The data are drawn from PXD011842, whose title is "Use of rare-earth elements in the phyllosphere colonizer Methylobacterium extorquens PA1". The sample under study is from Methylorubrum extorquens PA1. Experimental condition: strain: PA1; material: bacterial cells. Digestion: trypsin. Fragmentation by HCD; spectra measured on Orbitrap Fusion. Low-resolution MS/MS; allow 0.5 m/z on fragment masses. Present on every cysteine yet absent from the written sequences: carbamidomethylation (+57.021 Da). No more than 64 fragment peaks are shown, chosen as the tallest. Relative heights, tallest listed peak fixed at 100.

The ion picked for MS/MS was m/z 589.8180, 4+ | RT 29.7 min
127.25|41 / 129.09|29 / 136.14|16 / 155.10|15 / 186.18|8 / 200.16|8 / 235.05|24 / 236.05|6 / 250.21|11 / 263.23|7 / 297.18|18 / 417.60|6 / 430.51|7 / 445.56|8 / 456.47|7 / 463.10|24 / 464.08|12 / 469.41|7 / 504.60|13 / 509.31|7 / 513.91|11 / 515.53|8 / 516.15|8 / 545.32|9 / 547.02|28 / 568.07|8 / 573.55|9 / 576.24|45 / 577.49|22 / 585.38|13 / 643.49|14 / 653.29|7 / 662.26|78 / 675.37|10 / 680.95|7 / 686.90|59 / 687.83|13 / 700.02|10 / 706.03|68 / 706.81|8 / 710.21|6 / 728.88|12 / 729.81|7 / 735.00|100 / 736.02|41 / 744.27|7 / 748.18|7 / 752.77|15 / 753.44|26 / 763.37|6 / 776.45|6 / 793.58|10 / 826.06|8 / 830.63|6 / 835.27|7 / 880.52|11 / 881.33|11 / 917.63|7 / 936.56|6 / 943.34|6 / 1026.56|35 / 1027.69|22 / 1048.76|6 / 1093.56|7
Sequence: GPSGPARPSAGVPAKPNATSGPLNR, probability 90%
Mods: none; Chemical formula: C100H166N34O32; Calculated monoisotopic mass: 2355.2407 Da; Mass error: +0.9 ppm; Cleavages seen: 7 of 24; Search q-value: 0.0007; From protein: DnaA N-terminal domain-containing protein (TK0001_0291, A0A2N9AHR5); Measured neutral mass: 2355.243 Da; Order not fixed by the main ion series: G1-P2, S3-G4, P5-V12, P13-K15, P16-A18, S20-G21, P22-R25
Ions assigned:
250.21: y4^2+
643.49: y6 +SG
744.27: y7 +T
1026.56: y10 +PNA
513.91: y10^2+
662.26: y13^2+ +PAK
686.90: y21^3+
735.00: y23^3+ +SG
155.10: b2 +GP
936.56: y19-H2O^2+
127.25: a2
585.38: precursor-H2O^4+
1027.69: y10 M+1